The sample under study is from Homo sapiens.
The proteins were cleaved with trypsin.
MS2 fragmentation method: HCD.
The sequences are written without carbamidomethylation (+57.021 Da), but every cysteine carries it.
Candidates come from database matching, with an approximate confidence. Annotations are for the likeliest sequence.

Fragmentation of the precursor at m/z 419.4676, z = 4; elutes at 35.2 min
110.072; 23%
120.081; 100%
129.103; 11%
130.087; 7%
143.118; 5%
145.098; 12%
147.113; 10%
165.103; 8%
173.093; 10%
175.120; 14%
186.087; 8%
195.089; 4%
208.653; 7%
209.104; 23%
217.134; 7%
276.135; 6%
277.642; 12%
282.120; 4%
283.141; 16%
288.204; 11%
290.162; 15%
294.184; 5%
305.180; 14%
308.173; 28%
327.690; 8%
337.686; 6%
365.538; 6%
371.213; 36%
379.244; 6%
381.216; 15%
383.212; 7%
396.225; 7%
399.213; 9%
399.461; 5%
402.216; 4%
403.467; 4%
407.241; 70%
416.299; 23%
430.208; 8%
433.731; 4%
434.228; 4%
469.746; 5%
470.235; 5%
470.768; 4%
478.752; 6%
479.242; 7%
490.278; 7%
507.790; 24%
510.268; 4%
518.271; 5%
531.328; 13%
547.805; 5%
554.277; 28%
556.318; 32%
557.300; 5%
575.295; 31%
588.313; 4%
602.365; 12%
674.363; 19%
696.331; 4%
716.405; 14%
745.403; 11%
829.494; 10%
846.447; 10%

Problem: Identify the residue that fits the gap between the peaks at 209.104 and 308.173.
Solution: The difference is 99.069, which corresponds to valine (V), residue mass 99.068.

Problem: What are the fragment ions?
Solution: 147.113 = y1 +K; 294.184 = y2 +F; 381.216 = y3 +S; 518.271 = y4 +H; 575.295 = y5 +G; 674.363 = y6 +V; 337.686 = y6++; 745.403 = y7 +A; 846.447 = y8 +T; 209.104 = b2 +HA; 308.173 = b3 +V; 407.241 = b4 +V; 554.277 = b5 +M[Oxidation]; 277.642 = b5++; 129.103 = y1-H2O; 130.087 = y1-NH3; 478.752 = y9-H2O++; 479.242 = y9-NH3++; 290.162 = b3-H2O; 490.278 = b5-CH4SO; 379.244 = a4; 403.467 = precursor-CH4SO++++; 145.098 = TA-CO internal; 173.093 = TA internal; 195.089 = GH internal; 276.135 = FQ internal; 282.120 = GHS internal; 110.072 = Imm-H; 120.081 = Imm-F

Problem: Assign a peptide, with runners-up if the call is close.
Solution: HAVVM[Oxidation]FQTAVGHSFK
Probability correct: 99%

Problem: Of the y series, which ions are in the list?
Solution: y1, y2, y3, y4, y5, y6, y7 and y8.

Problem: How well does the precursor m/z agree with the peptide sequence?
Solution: From the calculated m/z, 419.4660, an error of +3.9 ppm follows.

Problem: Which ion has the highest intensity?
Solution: The peak at m/z 120.081 belongs to Imm-F, i.e. the immonium ion of phenylalanine.